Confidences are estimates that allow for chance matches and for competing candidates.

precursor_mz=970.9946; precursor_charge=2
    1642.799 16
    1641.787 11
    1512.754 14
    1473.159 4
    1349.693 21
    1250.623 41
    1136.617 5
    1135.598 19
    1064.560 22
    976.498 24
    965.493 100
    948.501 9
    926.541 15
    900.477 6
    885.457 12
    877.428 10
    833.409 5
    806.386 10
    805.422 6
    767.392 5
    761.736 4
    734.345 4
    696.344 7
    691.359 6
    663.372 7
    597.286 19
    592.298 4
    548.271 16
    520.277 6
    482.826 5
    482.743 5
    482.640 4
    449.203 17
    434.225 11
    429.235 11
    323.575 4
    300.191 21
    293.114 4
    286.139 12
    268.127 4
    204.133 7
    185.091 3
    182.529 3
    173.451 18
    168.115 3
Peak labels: y2 +GK = 204.133 | y4 +TE = 434.225 | y5 +Y = 597.286 | y7 +AV = 767.392 | y9 +PT = 965.493 | y10 +V = 1064.560 | y11 +A = 1135.598 | y12 +D = 1250.623 | y13 +V = 1349.693 | y14 +Y = 1512.754 | y15 +E = 1641.787 | b2 +IK[+58.0055] = 300.191 | b3 +E = 429.235 | b4 +Y = 592.298 | b5 +V = 691.359 | b6 +D = 806.386 | b7 +A = 877.428 | b8 +V = 976.498 | a5 = 663.372 | a8 = 948.501 | internal VDA = 286.139 | internal EY = 293.114 | internal YVDA = 449.203 | y15 iso1 = 1642.799
Best candidate: IK[+58.0055]EYVDAVPTAVYTEGK (moderate, 65%)

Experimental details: Conditions of this sample: material: cell lysate; treatment: vehicle (DMSO); time: 4 h. The proteins underwent trypsin digestion. What were the spectra measured on? Orbitrap Fusion.